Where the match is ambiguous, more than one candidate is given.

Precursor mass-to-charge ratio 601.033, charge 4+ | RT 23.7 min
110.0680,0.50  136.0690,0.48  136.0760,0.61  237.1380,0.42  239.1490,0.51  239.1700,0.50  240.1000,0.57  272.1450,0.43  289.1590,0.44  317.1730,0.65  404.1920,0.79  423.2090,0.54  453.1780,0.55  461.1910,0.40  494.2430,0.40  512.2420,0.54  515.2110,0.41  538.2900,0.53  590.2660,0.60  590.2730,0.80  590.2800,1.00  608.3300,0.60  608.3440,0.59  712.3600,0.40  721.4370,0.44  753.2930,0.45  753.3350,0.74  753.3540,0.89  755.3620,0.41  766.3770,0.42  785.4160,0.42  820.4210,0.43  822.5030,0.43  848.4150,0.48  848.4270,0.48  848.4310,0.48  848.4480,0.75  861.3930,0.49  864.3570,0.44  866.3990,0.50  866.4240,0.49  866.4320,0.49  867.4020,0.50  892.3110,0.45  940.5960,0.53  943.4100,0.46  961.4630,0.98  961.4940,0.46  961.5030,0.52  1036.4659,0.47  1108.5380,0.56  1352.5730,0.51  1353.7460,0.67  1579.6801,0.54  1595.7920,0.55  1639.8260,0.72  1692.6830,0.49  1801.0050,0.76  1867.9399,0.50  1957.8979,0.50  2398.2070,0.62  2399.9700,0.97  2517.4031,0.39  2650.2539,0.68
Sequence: EEPRAPWIEQEGPEYWDRN (confident, 99%)
PTMs: none
Molecular formula: C107H149N29O35
Theoretical neutral mass: 2400.0771 Da
Matched intensity: 24%
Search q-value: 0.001
Source protein: HLA class I histocompatibility antigen, B alpha chain (HLA-B, P01889)
Residues: 69-87
Taxon: Homo sapiens
Neutral mass: 2400.103 Da
What each peak is:
289.1590,y2
404.1920,y3
590.2660,y4
753.3350,y5
1036.4659,y8
861.3930,y13++
512.2420,b4
866.4240,b7
1108.5380,b9
272.1450,y2-NH3
864.3570,y6-H2O
494.2430,b4-H2O
848.4150,b7-H2O
961.4940,b8-H2O
608.3300,int(PRAPW)
136.0760,imm. Y

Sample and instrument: The sample was obtained from Homo sapiens. The sample: run type: fraction series; strain: IHW09023; material: HLA-homozygous B lymphoblastoid cells; medium: RPMI with 15% fetal bovine serum and sodium pyruvate; extract: HLA-DQ-bound peptides (SPVL3 antibody affinity eluate); fraction: RP-HPLC fraction 23. Enzyme field: none; sample not digested. Mass spectrometer used: TripleTOF 5600.